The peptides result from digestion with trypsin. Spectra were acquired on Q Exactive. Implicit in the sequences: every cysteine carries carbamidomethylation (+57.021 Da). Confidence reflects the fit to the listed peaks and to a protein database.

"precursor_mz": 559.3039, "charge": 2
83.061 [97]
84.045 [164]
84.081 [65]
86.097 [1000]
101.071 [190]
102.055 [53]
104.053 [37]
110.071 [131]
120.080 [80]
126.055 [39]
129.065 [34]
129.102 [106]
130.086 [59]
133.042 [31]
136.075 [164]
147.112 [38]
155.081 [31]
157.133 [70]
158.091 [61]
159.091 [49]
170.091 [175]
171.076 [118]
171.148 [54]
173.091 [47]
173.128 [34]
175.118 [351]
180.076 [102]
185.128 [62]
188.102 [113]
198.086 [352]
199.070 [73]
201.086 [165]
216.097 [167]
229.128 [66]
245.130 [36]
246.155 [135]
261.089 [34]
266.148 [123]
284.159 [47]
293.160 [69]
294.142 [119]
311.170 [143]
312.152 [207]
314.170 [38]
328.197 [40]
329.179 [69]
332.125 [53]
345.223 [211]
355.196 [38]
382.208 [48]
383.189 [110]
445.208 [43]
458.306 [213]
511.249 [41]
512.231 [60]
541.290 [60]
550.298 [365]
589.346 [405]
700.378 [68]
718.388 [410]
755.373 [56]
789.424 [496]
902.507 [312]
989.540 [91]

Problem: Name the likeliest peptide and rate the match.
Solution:
- QSLAEMIVAR: confident, 99%

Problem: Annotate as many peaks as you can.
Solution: imm L/I (86.097), y7 (789.424), y6 (718.388), y5 (589.346), p-18^2+ (550.298), b2-18 (198.086), y1 (175.118), y8 (902.507), y4 (458.306), y3 (345.223), b3-17 (312.152), a1 (101.071), b2 (216.097), AE internal (201.086), imm E-18 (84.045), b3-18 (311.170), y2 (246.155), a2 (188.102), b4-17 (383.189), y9 (989.540), b2-17 (199.070), LA-28 internal (157.133), b3 (329.179), y6-18 (700.378), y2-17 (229.128), LA internal (185.128), y1-17 (158.091), b5-17 (512.231), b7-18 (755.373), imm E (102.055), AEM internal (332.125), b4-18 (382.208), AE-28 internal (173.091), LAEM internal (445.208), b5-18 (511.249), y3-17 (328.197), LAE internal (314.170), imm M (104.053), MI internal (245.130), EM internal (261.089)

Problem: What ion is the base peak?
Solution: The annotation at m/z 86.097 is imm L/I, which stands for the immonium ion of leucine or isoleucine.

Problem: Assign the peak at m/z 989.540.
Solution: Ion: y9. m/z: 989.540. Corresponds to the last 9 residues (SLAEMIVAR), charge 1+.